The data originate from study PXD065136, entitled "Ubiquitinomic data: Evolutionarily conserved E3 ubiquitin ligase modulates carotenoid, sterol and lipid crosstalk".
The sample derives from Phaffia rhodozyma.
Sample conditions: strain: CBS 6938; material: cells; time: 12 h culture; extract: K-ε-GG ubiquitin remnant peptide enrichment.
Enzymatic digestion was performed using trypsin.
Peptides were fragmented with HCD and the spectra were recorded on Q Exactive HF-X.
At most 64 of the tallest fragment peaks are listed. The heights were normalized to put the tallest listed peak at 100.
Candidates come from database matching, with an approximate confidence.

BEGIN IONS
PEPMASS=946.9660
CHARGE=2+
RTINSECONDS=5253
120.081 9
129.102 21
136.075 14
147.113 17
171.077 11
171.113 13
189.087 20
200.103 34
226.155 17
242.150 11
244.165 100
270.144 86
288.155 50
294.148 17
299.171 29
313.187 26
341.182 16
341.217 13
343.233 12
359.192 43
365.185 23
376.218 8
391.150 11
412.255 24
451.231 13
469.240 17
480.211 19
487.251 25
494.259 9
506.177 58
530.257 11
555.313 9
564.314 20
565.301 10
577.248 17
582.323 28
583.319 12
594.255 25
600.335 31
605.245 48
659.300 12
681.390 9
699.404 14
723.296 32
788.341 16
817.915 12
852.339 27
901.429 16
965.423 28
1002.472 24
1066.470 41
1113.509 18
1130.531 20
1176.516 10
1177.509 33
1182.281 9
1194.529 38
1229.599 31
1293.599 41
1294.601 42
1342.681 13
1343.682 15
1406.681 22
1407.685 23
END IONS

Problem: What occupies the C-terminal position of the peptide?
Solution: Lysine, K.

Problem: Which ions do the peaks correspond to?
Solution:
y1+ 147.113
y2+ 294.148
y3+ 365.185
y4+ 480.211
y5+ 594.255
y6+ 723.296
y7+ 852.339
y8+ 965.423
y9+ 1066.470
y10+ 1194.529
y11+ 1293.599
y12+ 1406.681
b2+ 189.087
b3+ 288.155
b4+ 359.192
b5+ 487.251
b6+ 600.335
b7+ 699.404
y1-H2O+ 129.102
y5-CH4SO+ 530.257
y6-CH4SO+ 659.300
y7-CH4SO+ 788.341
y8-CH4SO+ 901.429
y9-CH4SO+ 1002.472
y10-CH4SO+ 1130.531
y10-H2O+ 1176.516
y10-NH3+ 1177.509
y11-CH4SO+ 1229.599
y12-CH4SO+ 1342.681
b2-H2O+ 171.077
b3-H2O+ 270.144
b4-H2O+ 341.182
b5-H2O+ 469.240
b6-H2O+ 582.323
b7-H2O+ 681.390
int VA 171.113
int AQ 200.103
int QL 242.150
int VAQ 299.171
int AQL 313.187
int QLV 341.217
int VAQL 412.255
y11+ iso1 1294.601
y12-CH4SO+ iso1 1343.682
y12+ iso1 1407.685

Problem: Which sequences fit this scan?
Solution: STVAQLVQTLEENDAM[+15.9949]K, very high, 99%